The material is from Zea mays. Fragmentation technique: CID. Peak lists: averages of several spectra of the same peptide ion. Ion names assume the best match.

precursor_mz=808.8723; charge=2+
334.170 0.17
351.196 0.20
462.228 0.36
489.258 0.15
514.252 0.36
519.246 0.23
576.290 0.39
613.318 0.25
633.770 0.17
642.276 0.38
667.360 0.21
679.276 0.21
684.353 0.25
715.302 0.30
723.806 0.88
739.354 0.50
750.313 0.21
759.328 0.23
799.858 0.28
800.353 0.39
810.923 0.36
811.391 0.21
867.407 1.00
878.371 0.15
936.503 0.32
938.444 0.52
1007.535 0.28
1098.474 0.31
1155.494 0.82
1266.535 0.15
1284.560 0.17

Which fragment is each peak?
489.258 = y5, 576.290 = y6 +S, 739.354 = y7 +Y, 867.407 = y9 +GA, 938.444 = y10 +A, 1098.474 = y11 +C(cam), 1155.494 = y12 +G, 642.276 = y13++ +Q, 723.806 = y14++ +Y, 759.328 = y15++ +A, 334.170 = b3 +VAY, 462.228 = b4 +Q, 519.246 = b5 +G, 679.276 = b6 +C(cam), 750.313 = b7 +A, 878.371 = b9 +GA, 1266.535 = y13-NH3, 633.770 = y13-NH3++, 715.302 = y14-NH3++, 799.858 = p-H2O++, 800.353 = p-NH3++

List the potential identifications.
VAYQGC(cam)AGAYSEAAAK
Estimated confidence: 0.99
Other contenders: none close

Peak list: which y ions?
y5, y6, y7, y9, y10, y11, y12, y13, y14 and y15.

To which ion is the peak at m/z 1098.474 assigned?
It is y11 at m/z 1098.474: the last 11 residues (CAGAYSEAAAK), charge 1+.

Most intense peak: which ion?
The signal at m/z 867.407 is annotated y9: the last 9 residues (GAYSEAAAK), charge 1+.